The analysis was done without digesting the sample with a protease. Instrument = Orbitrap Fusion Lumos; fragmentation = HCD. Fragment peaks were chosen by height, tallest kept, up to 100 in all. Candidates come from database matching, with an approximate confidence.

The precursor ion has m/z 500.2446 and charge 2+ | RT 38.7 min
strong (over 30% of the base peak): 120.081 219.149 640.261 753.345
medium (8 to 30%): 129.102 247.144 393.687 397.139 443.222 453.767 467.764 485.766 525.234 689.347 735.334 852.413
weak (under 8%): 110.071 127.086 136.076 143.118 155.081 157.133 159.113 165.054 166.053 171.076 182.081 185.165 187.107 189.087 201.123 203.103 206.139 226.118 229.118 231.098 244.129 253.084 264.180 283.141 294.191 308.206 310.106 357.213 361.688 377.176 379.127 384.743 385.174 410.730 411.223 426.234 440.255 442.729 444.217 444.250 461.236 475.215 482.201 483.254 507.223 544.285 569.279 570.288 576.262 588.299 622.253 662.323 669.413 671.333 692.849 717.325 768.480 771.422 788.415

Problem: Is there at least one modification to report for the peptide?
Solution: The answer is yes: oxidation on M9.

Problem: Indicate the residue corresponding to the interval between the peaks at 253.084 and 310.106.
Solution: The peaks are 57.022 apart, matching glycine (G) with residue mass 57.021.

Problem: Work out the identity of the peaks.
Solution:
120.081: imm F
166.053: y1
189.087: y2-64
201.123: int(ID-28)
219.149: a2
229.118: int(ID)
244.129: int(DK)
247.144: b2
253.084: y2
310.106: y3
357.213: int(IDK)
377.176: y7^2+
379.127: y4-18
397.139: y4
461.236: y5-64
507.223: y5-18
525.234: y5
576.262: y6-64
622.253: y6-18
640.261: y6
689.347: y7-64
735.334: y7-18
753.345: y7
788.415: y8-64
852.413: y8

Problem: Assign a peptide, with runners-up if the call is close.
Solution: FVIDKSGSM[Oxidation]
ID confidence: firm

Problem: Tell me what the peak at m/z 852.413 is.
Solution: What appears at m/z 852.413 is y8, namely the last 8 residues (VIDKSGSM), charge 1+.